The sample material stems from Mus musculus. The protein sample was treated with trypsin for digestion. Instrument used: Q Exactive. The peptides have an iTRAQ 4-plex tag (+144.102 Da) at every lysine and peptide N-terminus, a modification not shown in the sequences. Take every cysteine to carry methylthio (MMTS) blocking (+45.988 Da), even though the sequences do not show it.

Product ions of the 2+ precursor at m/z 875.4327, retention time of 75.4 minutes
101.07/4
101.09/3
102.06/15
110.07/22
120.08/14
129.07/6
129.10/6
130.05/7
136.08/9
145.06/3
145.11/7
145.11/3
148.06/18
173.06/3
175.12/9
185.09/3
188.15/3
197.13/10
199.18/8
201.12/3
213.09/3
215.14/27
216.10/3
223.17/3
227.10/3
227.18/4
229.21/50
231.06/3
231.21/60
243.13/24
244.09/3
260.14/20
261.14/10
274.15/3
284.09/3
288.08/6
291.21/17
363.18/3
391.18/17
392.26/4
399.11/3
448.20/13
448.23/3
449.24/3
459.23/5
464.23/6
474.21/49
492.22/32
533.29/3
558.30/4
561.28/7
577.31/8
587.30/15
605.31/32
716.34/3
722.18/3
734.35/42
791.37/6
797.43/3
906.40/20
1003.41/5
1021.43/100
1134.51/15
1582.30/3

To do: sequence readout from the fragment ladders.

The precursor has m/z 875.4327 and charge 2+, which gives a neutral mass of 1748.851 Da.

b series (read from the N-terminus; start 1.007, a proton):
b1 260.14: +259.13 = D with the terminal +144.10
b2 391.18: +131.04 = M
b3 492.22: +101.04 = T
b4 605.31: +113.09 = L/I
b5 734.35: +129.04 = E
b6 791.37: +57.02 = G
b7 906.40: +115.03 = D
b8 1021.43: +115.03 = D
b9 1134.51: +113.08 = L/I
Step from the last b ion to MH+ less water: 597.34 = a gap of unknown composition

So far the sequence reads DMTLEGDDL[597.34], with masses in place of the unread parts. I and L are not distinguished.

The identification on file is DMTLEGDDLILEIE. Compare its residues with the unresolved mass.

597.34 Da is ILEIE, whose residues add up to 597.337.
Its calculated mass is 1748.851 Da, and the precursor gives 1748.851.

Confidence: 0.99
Peak identities: 102.06 = imm. E | 130.05 = y1-H2O | 145.06 = internal GD-CO | 145.11 = intact tag | 148.06 = y1 | 173.06 = internal GD | 197.13 = internal TL-H2O | 199.18 = internal LI-CO | 215.14 = internal TL | 227.18 = internal LI | 231.06 = internal DD | 243.13 = y2-H2O | 260.14 = b1 | 261.14 = y2 | 288.08 = internal GDD | 363.18 = a2 | 391.18 = b2 | 464.23 = a3 | 474.21 = b3-H2O | 492.22 = b3 | 577.31 = a4 | 587.30 = b4-H2O | 605.31 = b4 | 716.34 = b5-H2O | 734.35 = b5 | 791.37 = b6 | 906.40 = b7 | 1003.41 = b8-H2O | 1021.43 = b8 | 1134.51 = b9